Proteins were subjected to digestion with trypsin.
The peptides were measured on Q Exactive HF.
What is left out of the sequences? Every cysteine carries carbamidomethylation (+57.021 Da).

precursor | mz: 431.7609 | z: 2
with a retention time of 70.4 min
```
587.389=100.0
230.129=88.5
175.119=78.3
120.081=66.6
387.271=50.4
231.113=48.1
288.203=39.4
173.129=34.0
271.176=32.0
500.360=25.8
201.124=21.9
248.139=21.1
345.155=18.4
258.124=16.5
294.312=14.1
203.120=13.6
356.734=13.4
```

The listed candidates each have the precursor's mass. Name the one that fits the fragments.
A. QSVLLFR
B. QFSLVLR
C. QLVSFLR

B
Matching b and y ions: 1 for A, 5 for B and 2 for C.

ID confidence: secure
Peak identities: y1 (175.12), y2 (288.20), y3 (387.27), y4 (500.36), y5 (587.39), y2-NH3 (271.18), b2-H2O (258.12), b3-H2O (345.16), a2 (248.14), internal SL-CO (173.13), internal SL (201.12), F immonium (120.08)